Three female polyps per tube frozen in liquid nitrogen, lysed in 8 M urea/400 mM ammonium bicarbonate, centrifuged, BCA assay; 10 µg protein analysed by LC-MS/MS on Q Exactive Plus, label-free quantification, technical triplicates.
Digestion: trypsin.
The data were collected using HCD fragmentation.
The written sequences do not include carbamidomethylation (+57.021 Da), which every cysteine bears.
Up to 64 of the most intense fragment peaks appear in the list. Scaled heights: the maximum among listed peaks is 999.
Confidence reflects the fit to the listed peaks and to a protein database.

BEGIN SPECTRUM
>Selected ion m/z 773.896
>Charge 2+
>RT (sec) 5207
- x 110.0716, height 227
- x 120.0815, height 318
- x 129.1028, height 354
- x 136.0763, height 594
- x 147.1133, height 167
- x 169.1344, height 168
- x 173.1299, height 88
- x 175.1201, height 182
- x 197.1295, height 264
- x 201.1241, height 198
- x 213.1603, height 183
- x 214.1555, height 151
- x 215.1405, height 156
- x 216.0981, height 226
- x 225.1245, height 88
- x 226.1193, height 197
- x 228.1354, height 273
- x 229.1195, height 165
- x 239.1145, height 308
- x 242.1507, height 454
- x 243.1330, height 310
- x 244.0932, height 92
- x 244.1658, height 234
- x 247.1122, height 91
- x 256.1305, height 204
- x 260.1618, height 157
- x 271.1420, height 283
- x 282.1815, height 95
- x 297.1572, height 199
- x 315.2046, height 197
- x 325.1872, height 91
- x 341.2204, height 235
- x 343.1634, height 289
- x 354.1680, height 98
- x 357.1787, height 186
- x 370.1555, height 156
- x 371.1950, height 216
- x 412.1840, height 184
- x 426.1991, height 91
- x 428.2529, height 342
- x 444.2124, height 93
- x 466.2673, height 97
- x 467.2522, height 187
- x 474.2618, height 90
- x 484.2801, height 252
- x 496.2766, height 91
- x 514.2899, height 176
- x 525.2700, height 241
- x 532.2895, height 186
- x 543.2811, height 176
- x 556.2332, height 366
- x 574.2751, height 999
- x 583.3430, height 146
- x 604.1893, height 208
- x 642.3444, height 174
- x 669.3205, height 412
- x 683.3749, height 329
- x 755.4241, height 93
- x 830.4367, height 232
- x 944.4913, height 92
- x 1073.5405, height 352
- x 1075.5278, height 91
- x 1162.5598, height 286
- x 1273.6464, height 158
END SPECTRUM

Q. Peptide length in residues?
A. Number of residues: 15.

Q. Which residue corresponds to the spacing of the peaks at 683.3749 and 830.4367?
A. The spacing of 147.0618 matches phenylalanine (F), whose residue mass is 147.0684.

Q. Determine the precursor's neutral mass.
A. The value is 1545.777 Da, the product of (m/z − 1.00728) and 2.

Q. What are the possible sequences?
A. SSVSIDQFPDGVAPK - near certain

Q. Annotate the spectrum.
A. 129.10: y(1)-18, 1073.54: y(10), 683.37: y(7), 120.08: immonium F, 343.16: b(4)-18, 244.17: y(2), 830.44: y(8), 256.13: b(3)-18, 315.20: y(3), 147.11: y(1), 1273.65: y(12), 474.26: b(5)